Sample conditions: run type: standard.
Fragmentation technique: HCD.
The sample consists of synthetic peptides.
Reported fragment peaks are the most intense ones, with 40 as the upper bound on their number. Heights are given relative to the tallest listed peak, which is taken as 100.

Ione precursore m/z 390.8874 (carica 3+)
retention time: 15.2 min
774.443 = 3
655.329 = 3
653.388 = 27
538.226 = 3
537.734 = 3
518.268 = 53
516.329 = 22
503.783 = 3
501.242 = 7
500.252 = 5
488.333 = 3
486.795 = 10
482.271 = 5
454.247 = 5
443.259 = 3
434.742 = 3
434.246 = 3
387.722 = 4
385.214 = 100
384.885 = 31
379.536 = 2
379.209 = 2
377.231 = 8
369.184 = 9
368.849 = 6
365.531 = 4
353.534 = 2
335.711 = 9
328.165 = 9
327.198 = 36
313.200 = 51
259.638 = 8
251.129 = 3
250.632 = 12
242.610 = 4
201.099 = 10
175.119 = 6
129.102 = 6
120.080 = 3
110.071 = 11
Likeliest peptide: FRVLHQSQR [confident]
Modified residues: none
Chemical formula: C51H83N19O13
Theoretical neutral mass: 1169.6418 Da
Error: -1.2 ppm
Explained intensity: 70%
Cleavages seen: 5 of 8
Residues whose order the peaks leave open: F1-R2, V3-L4, Q6-S7
Peak annotations: 110.071 -> immonium H; 120.080 -> immonium F; 175.119 -> y1; 250.632 -> y4-H2O++; 259.638 -> y4++; 327.198 -> b5++; 328.165 -> y5++; 379.209 -> internal LHQ; 384.885 -> precursor-H2O+++; 385.214 -> precursor-NH3+++; 434.246 -> y7++; 434.742 -> b7++; 488.333 -> a4; 500.252 -> y4-H2O; 501.242 -> y4-NH3; 503.783 -> y8-NH3++; 516.329 -> b4; 518.268 -> y4; 653.388 -> b5; 655.329 -> y5